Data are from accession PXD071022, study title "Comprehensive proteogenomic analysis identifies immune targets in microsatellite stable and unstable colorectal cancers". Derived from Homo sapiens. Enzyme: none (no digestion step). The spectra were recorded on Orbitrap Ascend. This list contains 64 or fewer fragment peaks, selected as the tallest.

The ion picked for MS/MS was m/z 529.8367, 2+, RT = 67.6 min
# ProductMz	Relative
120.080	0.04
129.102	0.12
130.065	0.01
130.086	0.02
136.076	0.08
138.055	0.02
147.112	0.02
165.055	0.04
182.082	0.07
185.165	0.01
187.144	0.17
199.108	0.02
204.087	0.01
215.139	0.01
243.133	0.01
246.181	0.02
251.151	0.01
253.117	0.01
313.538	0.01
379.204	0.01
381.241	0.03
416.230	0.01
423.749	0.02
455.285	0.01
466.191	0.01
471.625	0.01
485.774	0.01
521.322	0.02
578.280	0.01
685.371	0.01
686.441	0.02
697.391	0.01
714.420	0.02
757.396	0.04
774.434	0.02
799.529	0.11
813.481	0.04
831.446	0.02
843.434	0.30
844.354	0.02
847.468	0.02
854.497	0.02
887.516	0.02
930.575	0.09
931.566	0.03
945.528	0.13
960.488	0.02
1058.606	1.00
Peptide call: KMLEVLVVK - 90%
Mods: none
Mass error: +1.8 ppm
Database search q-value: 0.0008
Protein: Transient receptor potential cation channel subfamily M member 2 (TRPM2, O94759)
Position in protein: 1370-1378
Organism: Homo sapiens
Measured neutral mass: 1057.659 Da
Stretches of unproven order: E4-L6
Peaks accounted for: 129.102: y1-H2O | 130.086: y1-NH3 | 147.112: y1 | 246.181: y2 | 521.322: parent-NH3++ | 686.441: y6 | 697.391: b6-NH3 | 714.420: b6 | 799.529: y7 | 813.481: b7 | 930.575: y8